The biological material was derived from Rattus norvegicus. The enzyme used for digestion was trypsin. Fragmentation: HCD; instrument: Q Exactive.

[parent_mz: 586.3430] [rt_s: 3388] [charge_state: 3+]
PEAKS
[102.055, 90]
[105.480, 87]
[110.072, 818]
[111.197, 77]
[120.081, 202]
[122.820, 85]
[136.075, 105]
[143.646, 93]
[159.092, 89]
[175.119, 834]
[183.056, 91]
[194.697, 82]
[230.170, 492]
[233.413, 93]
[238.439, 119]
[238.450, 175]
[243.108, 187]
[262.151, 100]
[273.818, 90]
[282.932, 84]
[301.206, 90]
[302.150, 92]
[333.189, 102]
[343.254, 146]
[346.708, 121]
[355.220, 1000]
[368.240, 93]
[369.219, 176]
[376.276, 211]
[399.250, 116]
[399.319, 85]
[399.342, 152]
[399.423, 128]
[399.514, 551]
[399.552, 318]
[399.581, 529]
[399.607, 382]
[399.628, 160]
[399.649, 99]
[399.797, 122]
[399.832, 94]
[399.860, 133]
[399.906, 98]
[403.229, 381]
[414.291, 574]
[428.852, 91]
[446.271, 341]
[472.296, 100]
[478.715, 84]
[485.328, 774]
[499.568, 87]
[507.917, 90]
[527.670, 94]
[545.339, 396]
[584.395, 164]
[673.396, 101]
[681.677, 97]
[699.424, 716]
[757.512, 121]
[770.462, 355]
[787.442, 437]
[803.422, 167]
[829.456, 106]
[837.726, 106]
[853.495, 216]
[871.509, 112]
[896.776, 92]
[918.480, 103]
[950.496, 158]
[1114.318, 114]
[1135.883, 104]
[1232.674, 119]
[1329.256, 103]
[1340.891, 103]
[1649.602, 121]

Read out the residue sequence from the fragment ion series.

The precursor m/z of 586.3430 at charge 3+ translates to a neutral mass of 1756.007 Da.

Beginning at water plus a proton (19.018), read the y ions from the C-terminus:
y1 175.119: +156.101 = R
y2 262.151: +87.032 = S
y3 333.189: +71.038 = A
y4 446.271: +113.082 = L/I
y5 545.339: +99.068 = V
y6 673.396: +128.057 = Q
y7 787.442: +114.046 = N
Gap between the last y ion and the whole peptide (MH+): 969.57 = residues not identified by this step

Starting from a proton (1.007), the b series reads from the N-terminus:
b1 343.254: +342.247 = L/I with the terminal +229.16
b2 414.291: +71.037 = A
b3 485.328: +71.037 = A
b4 584.395: +99.067 = V
b5 699.424: +115.029 = D
b6 770.462: +71.038 = A
b7 871.509: +101.047 = T

Joining the ladders at b 871.509 and y 787.442: 99.07 = V

The match is [TMT6plex]-LAAVDATVNQVLASR (calculated mass 1756.005 Da). Note that the steps do not separate L from I.

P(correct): 99%
Assigned peaks:
175.119,y1
230.170,whole tag
262.151,y2
333.189,y3
343.254,b1
414.291,b2
446.271,y4
485.328,b3
545.339,y5
584.395,b4
673.396,y6
699.424,b5
770.462,b6
787.442,y7
853.495,b7-H2O
871.509,b7